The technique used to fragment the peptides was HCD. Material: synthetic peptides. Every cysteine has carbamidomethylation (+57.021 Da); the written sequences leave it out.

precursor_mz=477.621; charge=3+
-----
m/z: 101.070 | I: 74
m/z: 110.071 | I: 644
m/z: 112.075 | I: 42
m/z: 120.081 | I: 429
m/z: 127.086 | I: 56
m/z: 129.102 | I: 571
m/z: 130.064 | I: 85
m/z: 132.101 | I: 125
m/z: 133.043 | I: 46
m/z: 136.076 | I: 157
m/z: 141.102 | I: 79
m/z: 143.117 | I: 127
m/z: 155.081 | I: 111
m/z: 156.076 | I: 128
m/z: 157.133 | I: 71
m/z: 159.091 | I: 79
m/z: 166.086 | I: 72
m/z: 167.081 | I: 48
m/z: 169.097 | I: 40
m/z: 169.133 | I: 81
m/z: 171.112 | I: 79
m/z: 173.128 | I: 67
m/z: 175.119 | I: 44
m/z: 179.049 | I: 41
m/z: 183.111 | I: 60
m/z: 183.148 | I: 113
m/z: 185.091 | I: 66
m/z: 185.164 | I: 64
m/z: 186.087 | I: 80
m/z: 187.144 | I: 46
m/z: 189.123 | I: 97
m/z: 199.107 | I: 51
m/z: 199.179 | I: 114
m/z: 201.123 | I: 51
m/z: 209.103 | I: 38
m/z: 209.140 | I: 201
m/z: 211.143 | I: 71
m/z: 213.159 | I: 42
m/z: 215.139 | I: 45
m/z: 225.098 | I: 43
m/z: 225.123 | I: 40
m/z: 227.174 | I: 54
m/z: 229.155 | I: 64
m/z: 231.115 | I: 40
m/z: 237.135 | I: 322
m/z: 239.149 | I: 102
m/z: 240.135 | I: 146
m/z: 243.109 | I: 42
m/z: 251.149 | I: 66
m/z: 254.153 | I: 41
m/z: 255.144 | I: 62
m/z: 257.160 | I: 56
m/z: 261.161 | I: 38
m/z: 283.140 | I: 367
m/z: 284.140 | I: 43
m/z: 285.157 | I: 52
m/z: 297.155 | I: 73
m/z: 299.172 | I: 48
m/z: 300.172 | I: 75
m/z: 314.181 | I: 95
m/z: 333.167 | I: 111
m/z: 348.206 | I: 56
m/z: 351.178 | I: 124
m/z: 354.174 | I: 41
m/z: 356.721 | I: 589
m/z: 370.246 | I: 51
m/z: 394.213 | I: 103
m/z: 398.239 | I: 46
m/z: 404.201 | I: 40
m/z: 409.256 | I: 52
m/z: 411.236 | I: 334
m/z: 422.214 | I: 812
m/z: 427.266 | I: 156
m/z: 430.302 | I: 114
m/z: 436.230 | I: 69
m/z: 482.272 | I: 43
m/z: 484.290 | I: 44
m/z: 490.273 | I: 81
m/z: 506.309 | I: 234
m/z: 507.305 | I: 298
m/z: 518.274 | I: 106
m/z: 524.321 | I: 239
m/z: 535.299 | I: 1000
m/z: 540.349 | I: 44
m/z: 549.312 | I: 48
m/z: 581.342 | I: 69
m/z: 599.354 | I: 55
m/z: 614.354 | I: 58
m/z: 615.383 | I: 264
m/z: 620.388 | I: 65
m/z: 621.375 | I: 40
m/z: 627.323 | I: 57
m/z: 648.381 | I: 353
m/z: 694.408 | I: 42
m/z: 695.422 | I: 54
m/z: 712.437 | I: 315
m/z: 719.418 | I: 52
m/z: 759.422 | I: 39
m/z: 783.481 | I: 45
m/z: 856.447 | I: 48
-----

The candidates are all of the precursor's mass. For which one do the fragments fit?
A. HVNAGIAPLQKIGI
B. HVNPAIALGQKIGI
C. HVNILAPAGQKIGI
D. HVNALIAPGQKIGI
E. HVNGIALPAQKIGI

HVNALIAPGQKIGI, choice D. b and y ion matches: 6 for A, 6 for B, 8 for C, 13 for D and 5 for E.

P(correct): 0.99
Annotation: immonium Q 101.070 | immonium H 110.071 | internal-PG-CO 127.086 | y1 132.101 | internal-AP-CO 141.102 | internal-PG 155.081 | internal-AP 169.097 | y2-H2O 171.112 | internal-NA 186.087 | y2 189.123 | internal-LI-CO 199.179 | a2 209.140 | internal-LI 227.174 | b2 237.135 | internal-QK 257.160 | internal-PGQ 283.140 | internal-VNA 285.157 | internal-NAL 299.172 | internal-GQK 314.181 | b3-H2O 333.167 | y7-NH3²⁺ 348.206 | b3 351.178 | internal-APGQ 354.174 | y7²⁺ 356.721 | internal-QKI 370.246 | internal-VNAL 398.239 | b4-H2O 404.201 | internal-PGQK 411.236 | b4 422.214 | internal-GQKI 427.266 | y4 430.302 | a5 507.305 | b5-NH3 518.274 | internal-PGQKI 524.321 | b5 535.299 | internal-PGQKIG 581.342 | y6 615.383 | a6 620.388 | b6 648.381 | y7 712.437 | b7 719.418 | y8 783.481